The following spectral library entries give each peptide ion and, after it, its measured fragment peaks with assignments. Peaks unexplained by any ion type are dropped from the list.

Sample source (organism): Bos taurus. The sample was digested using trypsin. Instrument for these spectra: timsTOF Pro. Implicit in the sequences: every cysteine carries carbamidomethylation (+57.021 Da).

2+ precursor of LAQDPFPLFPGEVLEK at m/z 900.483
• 1799.953 — 100 <precursor>;
• 1128.627 — 56 <y(10)>;
• 771.422 — 52 <y(7)>;
• 1372.748 — 37 <y(12)>;
• 428.212 — 31 <b(4)>;
• 672.332 — 27 <b(6)>;
• 918.490 — 17 <y(8)>;
• 1029.537 — 15 <b(9)>;
• 1487.775 — 15 <y(13)>;
• 1615.831 — 14 <y(14)>;
• 1275.696 — 9 <y(11)>;
• 882.469 — 8 <b(8)>;
• 644.338 — 6 <a(6)>;
• 313.186 — 5 <b(3)>;
• 525.265 — 5 <b(5)>;
• 244.093 — 5 <int QD>;
• 315.129 — 5 <int AQD>;
• 1597.820 — 5 <y(14)-H2O>;
• 1031.572 — 4 <y(9)>;
• 389.238 — 4 <y(3)>;
• 488.305 — 3 <y(4)>;
• 488.211 — 3 <int QDPF>;
• 625.320 — 3 <int PGEVLE>;
• 674.368 — 2 <y(6)>;
• 769.386 — 2 <b(7)>;
• 360.154 — 2 <int DPF>;
• 602.331 — 2 <int PFPLF>;
• 358.211 — 2 <int FPL>;
• 410.204 — 2 <b(4)-H2O>;
• 411.183 — 2 <b(4)-NH3>;
• 496.271 — 2 <int PGEVL>;
• 655.303 — 2 <b(6)-NH3>;
• 753.412 — 2 <y(7)-H2O>;
• 455.264 — 2 <int PFPL>;
• 1411.719 — 1 <b(13)>;
• 276.156 — 1 <y(2)>;
• 245.129 — 1 <int PF>;
• 617.348 — 1 <y(5)>;
• 383.188 — 1 <int PGEV>
Probability correct: 99%

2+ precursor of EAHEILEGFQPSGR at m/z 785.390
• 1569.761 — 100 <precursor>;
• 990.501 — 32 <y(9)>;
• 580.268 — 13 <b(5)>;
• 776.870 — 13 <precursor-NH3++>;
• 685.340 — 8 <y(12)++>;
• 776.366 — 7 <precursor-H2O++>;
• 822.404 — 7 <b(7)>;
• 877.415 — 7 <y(8)>;
• 544.276 — 6 <y(5)>;
• 440.220 — 6 <b(8)++>;
• 467.182 — 6 <b(4)>;
• 675.347 — 5 <b(6)-H2O>;
• 1103.580 — 4 <y(10)>;
• 416.220 — 4 <y(4)>
Probability correct: 90%

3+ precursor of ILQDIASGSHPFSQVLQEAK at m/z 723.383
• 1941.961 — 100 <y(18)>;
• 1585.792 — 52 <y(15)>;
• 2055.047 — 40 <y(19)>;
• 1813.900 — 38 <y(17)>;
• 1698.869 — 21 <y(16)>;
• 470.260 — 17 <b(4)>;
• 1923.945 — 15 <y(18)-H2O>;
• 1427.714 — 14 <y(13)>;
• 1514.755 — 14 <y(14)>;
• 2168.133 — 12 <precursor>;
• 1146.606 — 8 <y(10)>;
• 573.807 — 8 <y(10)++>;
• 347.189 — 7 <y(3)>;
• 902.496 — 5 <y(8)>;
• 244.093 — 5 <int QD>;
• 355.235 — 5 <b(3)>;
• 555.346 — 5 <a(5)>;
• 227.176 — 4 <b(2)>;
• 717.719 — 4 <precursor-NH3+++>;
• 583.339 — 4 <b(5)>;
• 687.405 — 4 <y(6)>;
• 475.246 — 2 <y(4)>;
• 453.232 — 2 <b(4)-NH3>;
• 784.887 — 2 <y(15)-NH3++>
Probability correct: 99%